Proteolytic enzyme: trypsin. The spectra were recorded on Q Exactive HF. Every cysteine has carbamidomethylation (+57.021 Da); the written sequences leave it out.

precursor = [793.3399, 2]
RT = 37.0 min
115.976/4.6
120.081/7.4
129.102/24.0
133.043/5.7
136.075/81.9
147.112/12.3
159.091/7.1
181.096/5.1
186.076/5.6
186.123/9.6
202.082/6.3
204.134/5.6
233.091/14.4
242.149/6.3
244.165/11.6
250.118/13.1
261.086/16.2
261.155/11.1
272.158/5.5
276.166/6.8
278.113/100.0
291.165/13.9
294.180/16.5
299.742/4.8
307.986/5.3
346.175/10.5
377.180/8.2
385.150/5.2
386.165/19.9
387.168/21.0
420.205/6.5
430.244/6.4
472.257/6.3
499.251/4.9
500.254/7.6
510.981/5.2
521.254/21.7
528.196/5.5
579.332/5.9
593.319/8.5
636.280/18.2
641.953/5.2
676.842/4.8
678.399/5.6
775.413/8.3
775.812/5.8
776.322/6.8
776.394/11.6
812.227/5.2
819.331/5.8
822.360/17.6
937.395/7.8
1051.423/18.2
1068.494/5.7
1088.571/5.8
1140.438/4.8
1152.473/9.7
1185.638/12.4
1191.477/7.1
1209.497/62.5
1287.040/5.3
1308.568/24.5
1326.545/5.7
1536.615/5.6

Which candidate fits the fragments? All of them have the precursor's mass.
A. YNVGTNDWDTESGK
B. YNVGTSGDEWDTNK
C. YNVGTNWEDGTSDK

Pick A, YNVGTNDWDTESGK. The matched b and y ions number 14 for A, 8 for B and 8 for C.

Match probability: 99%
What each peak is: 129.10 y1-H2O, 136.08 immonium Y, 147.11 y1, 159.09 immonium W, 186.12 y2-H2O, 204.13 y2, 250.12 a2, 261.09 b2-NH3, 278.11 b2, 291.17 y3, 377.18 b3, 420.21 y4, 521.25 y5, 636.28 y6, 822.36 y7, 937.40 y8, 1051.42 y9, 1152.47 y10, 1191.48 y11-H2O, 1209.50 y11, 1308.57 y12